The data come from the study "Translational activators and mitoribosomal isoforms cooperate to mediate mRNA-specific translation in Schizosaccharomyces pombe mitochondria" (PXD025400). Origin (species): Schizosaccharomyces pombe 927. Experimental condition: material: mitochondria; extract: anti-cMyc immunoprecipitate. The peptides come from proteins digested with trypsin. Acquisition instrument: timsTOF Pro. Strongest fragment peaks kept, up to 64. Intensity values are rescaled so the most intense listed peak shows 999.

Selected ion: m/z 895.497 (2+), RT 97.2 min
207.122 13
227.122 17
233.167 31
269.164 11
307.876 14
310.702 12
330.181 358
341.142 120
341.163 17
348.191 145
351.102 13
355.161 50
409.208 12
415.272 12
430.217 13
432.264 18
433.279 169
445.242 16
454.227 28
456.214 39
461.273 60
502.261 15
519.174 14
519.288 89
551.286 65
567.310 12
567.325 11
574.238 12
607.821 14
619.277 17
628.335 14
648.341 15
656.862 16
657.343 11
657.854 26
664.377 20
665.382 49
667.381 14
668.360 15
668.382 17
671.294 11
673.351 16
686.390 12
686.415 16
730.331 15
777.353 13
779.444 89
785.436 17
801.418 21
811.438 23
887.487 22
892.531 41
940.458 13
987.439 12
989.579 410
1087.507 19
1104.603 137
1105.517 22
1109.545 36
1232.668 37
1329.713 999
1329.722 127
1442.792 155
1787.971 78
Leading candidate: ISFIPQDPILFSGTVR
Chance of being right: 99%
Other possibilities: nothing close
Backbone bonds with an ion: 9 of 15 | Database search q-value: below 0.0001 | Protein match: ATP-binding cassette transporter abc4 (abc4, Q9P7V2) | Residues: 1289-1304 | Protein's organism: Schizosaccharomyces pombe | Stretches of unproven order: I1-F3, L10-F11, G13-R16
Peak identities:
207.122 13 unknown
227.122 17 unknown
233.167 31 unknown
269.164 11 unknown
307.876 14 unknown
310.702 12 unknown
330.181 358 b3-H2O
341.142 120 unknown
341.163 17 unknown
348.191 145 b3
351.102 13 unknown
355.161 50 unknown
409.208 12 unknown
415.272 12 unknown
430.217 13 unknown
432.264 18 y4
433.279 169 a4
445.242 16 internal-SFIP
454.227 28 internal-IPQD
456.214 39 unknown
461.273 60 b4
502.261 15 y5-NH3
519.174 14 unknown
519.288 89 y5
551.286 65 internal-PQDPI
567.310 12 unknown
567.325 11 unknown
574.238 12 unknown
607.821 14 y11-H2O²⁺
619.277 17 unknown
628.335 14 unknown
648.341 15 y6-H2O
656.862 16 unknown
657.343 11 unknown
657.854 26 unknown
664.377 20 unknown
665.382 49 unknown
667.381 14 unknown
668.360 15 unknown
668.382 17 b6-H2O
671.294 11 unknown
673.351 16 unknown
686.390 12 b6
686.415 16 unknown
730.331 15 unknown
777.353 13 unknown
779.444 89 y7
785.436 17 unknown
801.418 21 b7
811.438 23 unknown
887.487 22 unknown
892.531 41 y8
940.458 13 unknown
987.439 12 unknown
989.579 410 y9
1087.507 19 unknown
1104.603 137 y10
1105.517 22 unknown
1109.545 36 unknown
1232.668 37 y11
1329.713 999 y12
1329.722 127 unknown
1442.792 155 y13
1787.971 78 unknown